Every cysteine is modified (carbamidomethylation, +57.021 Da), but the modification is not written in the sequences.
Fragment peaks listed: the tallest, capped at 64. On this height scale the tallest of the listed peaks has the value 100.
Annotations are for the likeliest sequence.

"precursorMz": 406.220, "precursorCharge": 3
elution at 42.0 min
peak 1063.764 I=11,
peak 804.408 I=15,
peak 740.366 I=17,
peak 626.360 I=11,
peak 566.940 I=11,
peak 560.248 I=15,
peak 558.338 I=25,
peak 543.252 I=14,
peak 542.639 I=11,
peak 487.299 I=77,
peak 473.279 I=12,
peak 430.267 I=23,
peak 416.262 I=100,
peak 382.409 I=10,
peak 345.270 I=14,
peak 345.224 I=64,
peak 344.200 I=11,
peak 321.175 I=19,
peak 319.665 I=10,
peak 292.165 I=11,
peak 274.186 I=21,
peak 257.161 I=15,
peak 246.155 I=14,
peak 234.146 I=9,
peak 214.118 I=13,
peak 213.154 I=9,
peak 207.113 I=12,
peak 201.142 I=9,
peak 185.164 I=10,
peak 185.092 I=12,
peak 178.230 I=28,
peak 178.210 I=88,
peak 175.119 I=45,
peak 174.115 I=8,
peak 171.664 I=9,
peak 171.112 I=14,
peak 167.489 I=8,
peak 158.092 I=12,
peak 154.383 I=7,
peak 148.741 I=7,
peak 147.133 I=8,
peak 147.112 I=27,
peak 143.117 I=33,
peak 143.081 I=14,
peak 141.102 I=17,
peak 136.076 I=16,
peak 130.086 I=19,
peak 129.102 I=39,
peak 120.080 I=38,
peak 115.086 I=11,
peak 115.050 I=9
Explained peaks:
* 175.119 = y1
* 274.186 = y2
* 345.224 = y3
* 416.262 = y4
* 487.299 = y5
* 558.338 = y6
* 804.408 = y8
* 171.112 = b2
* 158.092 = y1-NH3
* 257.161 = y2-NH3
* 143.117 = a2
* 214.118 = internal-AAA
* 560.248 = internal-AK(gg)DM
What it could be:
1. VAK(gg)DMAAAAVR | almost certain
Elemental formula: C50H89N17O16S
Monoisotopic mass: 1215.6394 Da
Backbone bonds with an ion: 8 of 10
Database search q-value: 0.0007
From protein: RNA 3'-terminal phosphate cyclase (RTCA, O00442)
Organism: Homo sapiens
Observed mass: 1215.638 Da

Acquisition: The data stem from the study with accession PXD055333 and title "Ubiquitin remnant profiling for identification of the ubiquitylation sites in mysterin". The sample was prepared from Homo sapiens. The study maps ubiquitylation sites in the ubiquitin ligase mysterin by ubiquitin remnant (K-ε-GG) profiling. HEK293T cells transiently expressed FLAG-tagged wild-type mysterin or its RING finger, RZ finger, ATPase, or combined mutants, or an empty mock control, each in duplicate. Conditions of this sample: strain: HEK293T; material: cells; extract: K-ε-GG ubiquitin remnant peptide enrichment. Digestion enzyme: trypsin. For these measurements the instrument was Orbitrap Fusion Lumos and fragmentation was done by HCD.